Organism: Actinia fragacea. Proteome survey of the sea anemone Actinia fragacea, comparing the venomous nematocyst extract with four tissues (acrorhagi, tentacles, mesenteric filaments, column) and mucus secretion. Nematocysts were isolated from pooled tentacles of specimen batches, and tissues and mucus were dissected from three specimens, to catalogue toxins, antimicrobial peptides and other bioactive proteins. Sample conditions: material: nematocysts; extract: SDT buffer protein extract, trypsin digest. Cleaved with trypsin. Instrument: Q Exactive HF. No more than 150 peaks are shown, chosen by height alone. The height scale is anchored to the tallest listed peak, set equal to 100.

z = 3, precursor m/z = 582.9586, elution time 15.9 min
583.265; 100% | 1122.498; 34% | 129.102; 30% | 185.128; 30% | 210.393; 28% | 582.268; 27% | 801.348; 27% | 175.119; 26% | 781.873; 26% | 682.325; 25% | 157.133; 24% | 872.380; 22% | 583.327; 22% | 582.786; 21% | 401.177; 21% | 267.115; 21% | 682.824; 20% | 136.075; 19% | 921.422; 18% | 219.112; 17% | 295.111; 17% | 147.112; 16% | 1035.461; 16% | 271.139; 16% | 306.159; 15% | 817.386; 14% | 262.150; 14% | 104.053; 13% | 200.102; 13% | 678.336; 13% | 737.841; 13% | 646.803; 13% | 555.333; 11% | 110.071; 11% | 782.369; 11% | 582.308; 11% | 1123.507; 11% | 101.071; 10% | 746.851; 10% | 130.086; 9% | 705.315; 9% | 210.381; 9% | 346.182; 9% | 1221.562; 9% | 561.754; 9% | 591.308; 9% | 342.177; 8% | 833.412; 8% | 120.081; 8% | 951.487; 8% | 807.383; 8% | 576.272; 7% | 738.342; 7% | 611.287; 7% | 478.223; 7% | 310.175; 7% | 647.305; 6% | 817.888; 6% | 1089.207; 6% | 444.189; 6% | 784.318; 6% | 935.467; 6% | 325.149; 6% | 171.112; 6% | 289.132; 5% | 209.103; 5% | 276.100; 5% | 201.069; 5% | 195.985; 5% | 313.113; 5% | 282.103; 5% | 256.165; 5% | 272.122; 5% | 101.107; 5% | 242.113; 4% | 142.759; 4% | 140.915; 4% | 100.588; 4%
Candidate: LAAQAAVSSDKESANER
Estimated confidence: very high, 99%
Modifications: none
Matched intensity: 37%
Bond coverage: 12 of 16
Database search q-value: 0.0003
Peak annotations:
mz,ion
101.071,imm(Q)
101.107,imm(K)
157.133,a2
175.119,y1
185.128,b2
256.165,b3
271.139,AAQ internal
342.177,AAQA internal
401.177,y3-NH3
561.754,y10 2+
576.272,y5
611.287,y11 2+
646.803,y12 2+
647.305,y12 2+ isotope
682.325,y13 2+
682.824,y13 2+ isotope
705.315,y6
737.841,y14-NH3 2+
738.342,y14-NH3 2+ isotope
781.873,y15 2+
782.369,y15 2+ isotope
817.386,y16 2+
817.888,y16 2+ isotope
833.412,y7
1035.461,y9
1122.498,y10
1123.507,y10 isotope
1221.562,y11